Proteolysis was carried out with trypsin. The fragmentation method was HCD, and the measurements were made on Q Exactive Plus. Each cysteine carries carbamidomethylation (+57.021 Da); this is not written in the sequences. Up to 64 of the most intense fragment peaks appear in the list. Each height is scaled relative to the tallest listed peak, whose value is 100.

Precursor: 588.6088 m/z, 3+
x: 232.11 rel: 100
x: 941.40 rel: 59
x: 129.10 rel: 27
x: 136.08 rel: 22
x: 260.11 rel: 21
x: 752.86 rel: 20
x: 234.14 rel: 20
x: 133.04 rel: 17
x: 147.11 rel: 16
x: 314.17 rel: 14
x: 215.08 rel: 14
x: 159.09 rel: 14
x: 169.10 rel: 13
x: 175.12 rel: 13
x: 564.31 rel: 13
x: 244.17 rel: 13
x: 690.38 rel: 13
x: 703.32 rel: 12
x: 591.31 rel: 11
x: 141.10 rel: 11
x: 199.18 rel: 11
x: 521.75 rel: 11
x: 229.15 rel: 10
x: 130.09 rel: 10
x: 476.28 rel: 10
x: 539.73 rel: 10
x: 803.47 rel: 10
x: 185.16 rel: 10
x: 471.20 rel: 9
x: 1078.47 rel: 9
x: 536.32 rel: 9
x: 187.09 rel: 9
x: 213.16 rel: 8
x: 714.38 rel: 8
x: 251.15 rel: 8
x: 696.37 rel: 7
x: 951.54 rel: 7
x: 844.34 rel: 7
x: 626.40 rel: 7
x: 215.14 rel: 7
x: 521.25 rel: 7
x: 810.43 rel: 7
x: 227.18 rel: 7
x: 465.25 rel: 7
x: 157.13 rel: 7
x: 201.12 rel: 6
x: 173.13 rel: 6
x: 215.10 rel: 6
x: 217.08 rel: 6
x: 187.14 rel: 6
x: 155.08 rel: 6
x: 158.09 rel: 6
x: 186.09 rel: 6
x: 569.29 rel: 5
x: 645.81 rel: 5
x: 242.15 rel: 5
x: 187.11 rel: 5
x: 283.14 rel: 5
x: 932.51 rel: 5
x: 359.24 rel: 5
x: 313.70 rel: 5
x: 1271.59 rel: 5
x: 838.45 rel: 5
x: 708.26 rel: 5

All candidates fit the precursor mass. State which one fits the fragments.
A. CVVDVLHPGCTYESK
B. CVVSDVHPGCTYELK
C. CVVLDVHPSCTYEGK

A, which is CVVDVLHPGCTYESK.

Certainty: 0.99
Annotated peaks:
- y1, 147.11
- y2, 234.14
- y7, 844.34
- y8, 941.40
- y8²⁺, 471.20
- y9, 1078.47
- y9²⁺, 539.73
- y11²⁺, 645.81
- y12²⁺, 703.32
- y13²⁺, 752.86
- b2, 260.11
- y1-H2O, 129.10
- y1-NH3, 130.09
- a1, 133.04
- a2, 232.11
- internal-PG, 155.08
- internal-VL-CO, 185.16
- internal-VD-CO, 187.11
- internal-VL, 213.16
- internal-VD, 215.10
- internal-ES, 217.08
- internal-LH, 251.15
- internal-VVD, 314.17
- internal-DVLH, 465.25
- immonium Y, 136.08